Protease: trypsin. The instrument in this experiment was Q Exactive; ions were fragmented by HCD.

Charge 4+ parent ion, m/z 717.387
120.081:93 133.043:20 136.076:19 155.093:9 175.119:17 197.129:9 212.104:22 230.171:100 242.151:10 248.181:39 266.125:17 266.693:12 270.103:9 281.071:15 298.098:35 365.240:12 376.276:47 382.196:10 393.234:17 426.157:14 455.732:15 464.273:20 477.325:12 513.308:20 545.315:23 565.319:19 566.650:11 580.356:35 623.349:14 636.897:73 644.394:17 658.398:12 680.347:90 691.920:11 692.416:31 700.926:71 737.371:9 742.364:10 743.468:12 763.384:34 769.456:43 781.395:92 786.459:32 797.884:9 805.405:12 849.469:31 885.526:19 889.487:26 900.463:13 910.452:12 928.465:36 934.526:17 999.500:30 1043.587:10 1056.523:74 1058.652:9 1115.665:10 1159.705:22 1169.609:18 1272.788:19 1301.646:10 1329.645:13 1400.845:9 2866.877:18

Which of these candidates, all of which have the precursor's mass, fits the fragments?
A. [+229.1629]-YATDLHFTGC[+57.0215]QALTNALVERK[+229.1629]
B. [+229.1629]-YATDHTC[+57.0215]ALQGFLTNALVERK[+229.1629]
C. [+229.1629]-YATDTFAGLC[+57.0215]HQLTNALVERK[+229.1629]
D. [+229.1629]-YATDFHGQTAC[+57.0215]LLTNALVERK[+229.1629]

C
Matching the b and y ions to the spectrum gives 12 for A, 12 for B, 27 for C and 12 for D.

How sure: very high, 99%
Assignments: {"120.081": "immonium F", "133.043": "immonium C(cam)", "136.076": "immonium Y", "230.171": "cleaved tag", "242.151": "internal QL", "266.125": "internal HQ", "266.693": "y2++", "270.103": "internal C[+57.0215]H-CO", "298.098": "internal C[+57.0215]H", "365.240": "a1", "376.276": "y1", "393.234": "b1", "426.157": "internal C[+57.0215]HQ", "464.273": "b2", "513.308": "y11+++", "565.319": "b3", "566.650": "y12+++", "580.356": "y8++", "623.349": "y14+++", "636.897": "y9++", "644.394": "y3-NH3", "680.347": "b4", "691.920": "y10-H2O++", "692.416": "y10-NH3++", "700.926": "y10++", "743.468": "y4-NH3", "763.384": "b5-H2O", "769.456": "y11++", "781.395": "b5", "797.884": "b12++", "849.469": "y12++", "900.463": "a6", "910.452": "b6-H2O", "928.465": "b6", "934.526": "y14++", "999.500": "b7", "1043.587": "y16++", "1056.523": "b8", "1058.652": "y7", "1159.705": "y8", "1169.609": "b9", "1272.788": "y9", "1301.646": "a10", "1329.645": "b10", "1400.845": "y10"}